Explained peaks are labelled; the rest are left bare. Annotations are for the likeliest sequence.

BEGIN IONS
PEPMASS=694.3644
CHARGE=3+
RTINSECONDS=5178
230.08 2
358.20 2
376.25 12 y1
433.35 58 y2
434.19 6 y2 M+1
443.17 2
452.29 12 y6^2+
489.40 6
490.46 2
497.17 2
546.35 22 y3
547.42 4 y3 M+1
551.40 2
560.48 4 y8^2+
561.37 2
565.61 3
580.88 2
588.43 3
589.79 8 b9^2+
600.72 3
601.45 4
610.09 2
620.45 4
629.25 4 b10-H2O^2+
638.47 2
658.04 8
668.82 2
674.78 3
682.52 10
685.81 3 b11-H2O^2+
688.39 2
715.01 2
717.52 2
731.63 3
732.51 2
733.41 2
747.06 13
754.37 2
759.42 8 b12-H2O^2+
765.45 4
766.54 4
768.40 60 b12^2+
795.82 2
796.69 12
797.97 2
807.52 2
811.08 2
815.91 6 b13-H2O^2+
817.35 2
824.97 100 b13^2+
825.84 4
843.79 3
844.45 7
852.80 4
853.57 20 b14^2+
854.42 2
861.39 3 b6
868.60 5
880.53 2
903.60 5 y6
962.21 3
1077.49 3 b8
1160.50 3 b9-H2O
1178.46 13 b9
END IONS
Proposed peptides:
#1 [TMT6plex]-GSNEEDTDTPLFIGK[TMT6plex]	99%
Mods: a TMT 6/10/11-plex tag on the N-terminus and a TMT 6/10/11-plex tag on K15
Elemental formula: C85[13C]8H147N19[15N]2O32
Intensity explained: 70%
Backbone bonds with an ion: 7 of 14
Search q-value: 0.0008
Precursor neutral mass: 2080.071 Da

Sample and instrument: Sample: Homo sapiens. The sample: fraction: 18. Proteolysis: trypsin. The peptide ions were fragmented by CID; the mass spectrometer was Orbitrap Fusion Lumos. Expect fragment mass errors of up to 0.5 m/z.